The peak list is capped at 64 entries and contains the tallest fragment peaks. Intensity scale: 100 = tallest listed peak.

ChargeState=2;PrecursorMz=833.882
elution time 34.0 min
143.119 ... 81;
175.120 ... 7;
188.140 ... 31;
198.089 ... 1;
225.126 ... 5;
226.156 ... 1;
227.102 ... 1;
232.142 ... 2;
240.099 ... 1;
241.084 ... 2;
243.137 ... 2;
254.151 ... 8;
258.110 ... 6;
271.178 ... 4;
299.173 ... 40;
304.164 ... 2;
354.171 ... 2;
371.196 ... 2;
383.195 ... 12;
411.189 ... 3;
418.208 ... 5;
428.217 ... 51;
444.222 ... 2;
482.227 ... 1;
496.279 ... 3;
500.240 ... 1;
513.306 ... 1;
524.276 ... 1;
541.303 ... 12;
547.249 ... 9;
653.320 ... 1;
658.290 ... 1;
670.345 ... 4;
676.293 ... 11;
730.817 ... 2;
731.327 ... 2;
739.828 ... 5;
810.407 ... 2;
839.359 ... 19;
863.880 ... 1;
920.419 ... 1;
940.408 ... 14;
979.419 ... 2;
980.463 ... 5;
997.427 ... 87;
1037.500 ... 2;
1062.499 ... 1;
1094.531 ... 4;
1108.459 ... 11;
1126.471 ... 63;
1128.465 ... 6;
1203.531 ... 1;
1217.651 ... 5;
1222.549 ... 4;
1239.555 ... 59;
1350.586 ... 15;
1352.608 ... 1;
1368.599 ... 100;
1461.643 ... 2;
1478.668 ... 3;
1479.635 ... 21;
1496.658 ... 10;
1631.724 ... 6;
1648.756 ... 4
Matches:
1) (cam)-LQELEGTYEENER [more likely than not]
Measured neutral mass: 1665.749 Da
Fragment annotation: {"a1": 143.119, "y1": 175.120, "internal-EL-H2O": 225.126, "internal-QE-H2O": 240.099, "internal-EL": 243.137, "internal-QE": 258.110, "a2": 271.178, "b2": 299.173, "y2": 304.164, "internal-QEL": 371.196, "b3-NH3": 411.189, "y3": 418.208, "b3": 428.217, "internal-QELE": 500.240, "a4": 513.306, "b4-NH3": 524.276, "b4": 541.303, "y4": 547.249, "b5-NH3": 653.320, "b5": 670.345, "y5": 676.293, "y12-H2O 2+": 739.828, "b7-H2O": 810.407, "y6": 839.359, "y7": 940.408, "y8-H2O": 979.419, "y8": 997.427, "y9-H2O": 1108.459, "y9": 1126.471, "y10": 1239.555, "y11-H2O": 1350.586, "y11": 1368.599, "y12-NH3": 1479.635, "y12": 1496.658}

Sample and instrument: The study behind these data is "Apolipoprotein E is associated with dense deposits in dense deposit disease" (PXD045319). Sample species: Homo sapiens. The protease used was trypsin.